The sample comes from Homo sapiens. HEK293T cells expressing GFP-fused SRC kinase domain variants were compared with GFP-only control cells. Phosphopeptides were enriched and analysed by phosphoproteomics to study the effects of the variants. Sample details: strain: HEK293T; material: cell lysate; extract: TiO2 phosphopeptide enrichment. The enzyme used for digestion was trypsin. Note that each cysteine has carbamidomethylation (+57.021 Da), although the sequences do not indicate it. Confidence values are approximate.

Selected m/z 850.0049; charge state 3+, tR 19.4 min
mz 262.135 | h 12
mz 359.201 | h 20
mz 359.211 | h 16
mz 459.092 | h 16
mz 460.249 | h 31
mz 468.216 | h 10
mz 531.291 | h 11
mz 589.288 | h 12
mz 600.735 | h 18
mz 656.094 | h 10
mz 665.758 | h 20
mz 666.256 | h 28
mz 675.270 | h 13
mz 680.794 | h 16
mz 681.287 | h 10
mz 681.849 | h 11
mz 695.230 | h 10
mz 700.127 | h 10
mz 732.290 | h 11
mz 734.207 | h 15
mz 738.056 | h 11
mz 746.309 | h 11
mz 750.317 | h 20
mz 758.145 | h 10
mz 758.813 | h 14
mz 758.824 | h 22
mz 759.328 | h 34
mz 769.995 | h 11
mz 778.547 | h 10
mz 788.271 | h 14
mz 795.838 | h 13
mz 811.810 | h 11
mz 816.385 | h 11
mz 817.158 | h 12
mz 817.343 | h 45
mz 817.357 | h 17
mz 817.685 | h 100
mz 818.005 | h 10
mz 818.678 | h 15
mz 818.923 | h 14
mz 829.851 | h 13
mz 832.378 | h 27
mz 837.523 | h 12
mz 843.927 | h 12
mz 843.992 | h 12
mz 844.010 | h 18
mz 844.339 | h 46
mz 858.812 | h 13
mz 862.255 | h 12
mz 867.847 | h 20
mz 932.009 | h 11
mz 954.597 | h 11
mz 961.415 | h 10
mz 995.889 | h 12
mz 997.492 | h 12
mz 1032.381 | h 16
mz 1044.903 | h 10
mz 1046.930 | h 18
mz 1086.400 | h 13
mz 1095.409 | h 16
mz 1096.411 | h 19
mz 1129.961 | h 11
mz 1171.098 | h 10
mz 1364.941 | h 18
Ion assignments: y(3) +PSR = 359.201, y(4) +T = 460.249, y(5) +E = 589.288, y(7) +DQ = 832.378, y(8) +E = 961.415, y(13)++ = 758.824, b(9) = 1032.381, b(11)++ +PA = 600.735, b(15)++ = 858.812, b(19)++ = 1095.409, y(11)-NH3++ = 666.256, y(13)-NH3++ = 750.317, b(13)-H3PO4++ = 680.794, b(18)-H3PO4++ = 995.889, b(19)-H2O++ = 1086.400, precursor-H3PO4+++ = 817.343, precursor-H2O+++ = 844.010, precursor-NH3+++ = 844.339, y(13)++ isotope = 759.328, precursor-H3PO4+++ isotope = 817.685
Candidates, best first:
1. AAKLS[Phospho]EGS[Phospho]QPAEEEEDQETPSR (prob. 90%)
Modified residues: phosphorylation on S5 and phosphorylation on S8 | Theoretical neutral mass: 2547.0051 Da | Precursor mass error: -4.8 ppm | Intensity explained: 48% | Bond coverage: 7 of 21 | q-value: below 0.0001 | Source protein: Apoptotic chromatin condensation inducer in the nucleus (ACIN1, Q9UKV3) | Position in protein: 236-257 | Observed mass: 2546.993 Da